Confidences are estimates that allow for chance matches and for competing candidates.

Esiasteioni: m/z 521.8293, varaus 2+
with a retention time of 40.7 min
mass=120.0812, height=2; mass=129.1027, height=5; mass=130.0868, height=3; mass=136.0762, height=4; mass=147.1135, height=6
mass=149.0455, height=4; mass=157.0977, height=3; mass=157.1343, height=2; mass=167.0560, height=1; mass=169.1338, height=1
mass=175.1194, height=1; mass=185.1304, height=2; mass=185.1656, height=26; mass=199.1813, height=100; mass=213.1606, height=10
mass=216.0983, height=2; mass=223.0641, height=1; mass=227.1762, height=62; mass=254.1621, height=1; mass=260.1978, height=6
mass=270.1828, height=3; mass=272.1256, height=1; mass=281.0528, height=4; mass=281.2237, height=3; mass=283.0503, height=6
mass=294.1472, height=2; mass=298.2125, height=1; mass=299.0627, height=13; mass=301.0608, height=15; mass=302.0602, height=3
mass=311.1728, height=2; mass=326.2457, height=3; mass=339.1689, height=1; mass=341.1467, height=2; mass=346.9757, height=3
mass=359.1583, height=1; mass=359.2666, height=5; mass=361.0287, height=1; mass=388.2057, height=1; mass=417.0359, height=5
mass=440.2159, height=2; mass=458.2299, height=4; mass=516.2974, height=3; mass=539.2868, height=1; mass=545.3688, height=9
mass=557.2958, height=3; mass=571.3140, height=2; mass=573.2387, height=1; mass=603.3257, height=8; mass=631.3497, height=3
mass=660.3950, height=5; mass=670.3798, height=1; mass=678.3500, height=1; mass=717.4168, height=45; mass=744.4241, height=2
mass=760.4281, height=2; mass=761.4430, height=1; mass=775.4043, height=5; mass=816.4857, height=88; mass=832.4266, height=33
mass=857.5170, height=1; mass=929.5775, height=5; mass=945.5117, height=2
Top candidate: LLVGDSVVLK (confidence 0.99)
Mods: none; Elemental formula: C48H87N11O14; Calculated monoisotopic mass: 1041.6434 Da; Precursor mass error: +0.6 ppm; Share of listed intensity explained: 71%; Bonds covered: 8 of 9; Protein: Protein O-glucosyltransferase 2 (POGLUT2, Q6UW63); Position in protein: 380-389; Observed mass: 1041.644 Da; Residues the ladder does not order: S6-V7
Assigned peaks:
y1 147.1135
y2 260.1978
y3 359.2666
y5 545.3688
y6 660.3950
y7 717.4168
y8 816.4857
y9 929.5775
b2 227.1762
b3 326.2457
y1-H2O 129.1027
y1-NH3 130.0868
a2 199.1813
internal VG 157.0977
internal LV-CO 185.1656
internal LV 213.1606
internal LVG 270.1828
internal VGD 272.1256
internal VGDS 359.1583

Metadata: The sample analysed here came from Homo sapiens. Which fragmentation method? HCD.